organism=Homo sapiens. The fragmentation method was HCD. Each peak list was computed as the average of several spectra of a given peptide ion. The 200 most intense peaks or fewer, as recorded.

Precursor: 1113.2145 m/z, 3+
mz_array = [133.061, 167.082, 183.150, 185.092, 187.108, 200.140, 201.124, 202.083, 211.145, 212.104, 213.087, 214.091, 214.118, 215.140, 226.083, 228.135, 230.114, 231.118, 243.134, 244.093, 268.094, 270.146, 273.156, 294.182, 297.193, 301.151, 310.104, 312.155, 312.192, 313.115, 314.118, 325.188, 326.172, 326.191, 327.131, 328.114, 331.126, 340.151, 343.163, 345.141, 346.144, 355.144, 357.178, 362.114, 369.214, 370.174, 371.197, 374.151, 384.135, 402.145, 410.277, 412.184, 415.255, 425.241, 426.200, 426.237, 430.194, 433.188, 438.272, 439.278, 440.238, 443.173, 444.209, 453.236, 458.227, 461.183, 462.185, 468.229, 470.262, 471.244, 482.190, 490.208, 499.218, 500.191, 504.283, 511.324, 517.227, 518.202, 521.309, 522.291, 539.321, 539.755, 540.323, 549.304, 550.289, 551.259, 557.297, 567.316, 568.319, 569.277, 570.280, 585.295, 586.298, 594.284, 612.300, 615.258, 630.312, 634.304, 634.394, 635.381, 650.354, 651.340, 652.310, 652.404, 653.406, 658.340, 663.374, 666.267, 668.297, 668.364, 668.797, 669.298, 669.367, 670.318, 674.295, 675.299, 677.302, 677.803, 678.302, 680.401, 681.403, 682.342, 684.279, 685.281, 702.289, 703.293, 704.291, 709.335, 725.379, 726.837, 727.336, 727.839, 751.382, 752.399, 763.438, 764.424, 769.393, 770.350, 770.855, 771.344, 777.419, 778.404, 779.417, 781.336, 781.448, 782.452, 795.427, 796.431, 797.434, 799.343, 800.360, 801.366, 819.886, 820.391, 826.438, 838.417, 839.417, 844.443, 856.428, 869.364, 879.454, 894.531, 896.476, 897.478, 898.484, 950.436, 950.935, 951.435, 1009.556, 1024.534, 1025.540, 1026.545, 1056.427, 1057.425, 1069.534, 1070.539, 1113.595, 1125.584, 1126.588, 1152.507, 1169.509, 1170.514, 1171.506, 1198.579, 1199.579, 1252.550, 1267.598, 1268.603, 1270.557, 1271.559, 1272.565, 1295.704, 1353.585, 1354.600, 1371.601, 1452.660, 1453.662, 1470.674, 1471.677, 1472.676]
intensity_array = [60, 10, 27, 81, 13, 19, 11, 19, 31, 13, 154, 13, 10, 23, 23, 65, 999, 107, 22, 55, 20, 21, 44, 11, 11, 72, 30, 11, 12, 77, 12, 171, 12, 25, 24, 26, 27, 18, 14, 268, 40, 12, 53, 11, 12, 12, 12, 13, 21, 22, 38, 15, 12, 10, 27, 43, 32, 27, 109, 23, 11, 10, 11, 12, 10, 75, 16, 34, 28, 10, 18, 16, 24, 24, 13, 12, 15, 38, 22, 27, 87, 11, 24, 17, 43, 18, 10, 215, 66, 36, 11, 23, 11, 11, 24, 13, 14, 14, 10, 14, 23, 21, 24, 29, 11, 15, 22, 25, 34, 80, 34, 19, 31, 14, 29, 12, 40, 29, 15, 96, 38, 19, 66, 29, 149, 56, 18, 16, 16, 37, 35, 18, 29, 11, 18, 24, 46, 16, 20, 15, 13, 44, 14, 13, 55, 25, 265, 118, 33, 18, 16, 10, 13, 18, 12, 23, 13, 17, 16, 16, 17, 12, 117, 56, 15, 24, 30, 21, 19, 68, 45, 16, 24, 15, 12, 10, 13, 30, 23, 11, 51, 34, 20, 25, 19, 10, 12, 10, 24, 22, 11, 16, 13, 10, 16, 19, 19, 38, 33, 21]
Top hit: SGGVC[Carbamidomethyl]GPSPPC[Carbamidomethyl]ITTVSVNESLLTPLNLEIDPN
Estimated probability: 99%
Runners-up: none found
Molecular formula: C142H233N37O51S2
Matched intensity: 64%
Bond coverage: 18 of 31
Assignments: [(133.061, "y1"), (230.114, "y2"), (345.141, "y3"), (458.227, "y4"), (1024.534, "y9"), (1125.584, "y10"), (202.083, "b3"), (301.151, "b4"), (461.183, "b5"), (518.202, "b6"), (615.258, "b7"), (702.289, "b8"), (799.343, "b9"), (1056.427, "b11"), (1169.509, "b12"), (1270.557, "b13"), (1371.601, "b14"), (1470.674, "b15"), (212.104, "y2-H2O"), (213.087, "y2-NH3"), (327.131, "y3-H2O"), (328.114, "y3-NH3"), (682.342, "y6-H2O"), (443.173, "b5-H2O"), (500.191, "b6-H2O"), (684.279, "b8-H2O"), (781.336, "b9-H2O"), (1252.550, "b13-H2O"), (1353.585, "b14-H2O"), (1452.660, "b15-H2O"), (273.156, "a4"), (433.188, "a5"), (490.208, "a6"), (674.295, "a8"), (771.344, "a9"), (167.082, "internal PS-H2O"), (183.150, "internal PL-CO"), (185.092, "internal PS"), (187.108, "internal VS"), (200.140, "internal LN-CO"), (201.124, "internal TV"), (211.145, "internal PL"), (214.118, "internal VN"), (215.140, "internal IT"), (226.083, "internal NE-H2O"), (228.135, "internal LN"), (243.134, "internal LE"), (244.093, "internal NE"), (294.182, "internal LTP-H2O"), (312.192, "internal LTP"), (313.115, "internal NES-H2O"), (325.188, "internal PLN"), (326.172, "internal IDP"), (331.126, "internal NES"), (343.163, "internal VNE"), (355.144, "internal PPC[Carbamidomethyl]"), (357.178, "internal NLE"), (374.151, "internal GGVC[Carbamidomethyl]"), (402.145, "internal C[Carbamidomethyl]GPS"), (415.255, "internal ITTV"), (426.237, "internal TPLN"), (430.194, "internal SVNE"), (438.272, "internal PLNL"), (444.209, "internal NESL"), (468.229, "internal PPC[Carbamidomethyl]I"), (470.262, "internal LNLE"), (471.244, "internal LEID"), (567.316, "internal PLNLE"), (569.277, "internal PPC[Carbamidomethyl]IT"), (652.310, "internal PSPPC[Carbamidomethyl]I"), (670.318, "internal PPC[Carbamidomethyl]ITT"), (680.401, "internal PLNLEI"), (214.091, "y2-NH3 iso1"), (231.118, "y2 iso1"), (314.118, "internal NES-H2O iso1"), (326.191, "internal PLN iso1"), (346.144, "y3 iso1"), (439.278, "internal PLNL iso1"), (462.185, "b5 iso1"), (568.319, "internal PLNLE iso1"), (570.280, "internal PPC[Carbamidomethyl]IT iso1"), (675.299, "a8 iso1"), (681.403, "internal PLNLEI iso1"), (685.281, "b8-H2O iso1"), (703.293, "b8 iso1"), (704.291, "b8 iso2"), (1025.540, "y9 iso1"), (1026.545, "y9 iso2"), (1057.425, "b11 iso1"), (1126.588, "y10 iso1"), (1170.514, "b12 iso1"), (1171.506, "b12 iso2"), (1271.559, "b13 iso1"), (1272.565, "b13 iso2"), (1354.600, "b14-H2O iso1"), (1453.662, "b15-H2O iso1"), (1471.677, "b15 iso1"), (1472.676, "b15 iso2")]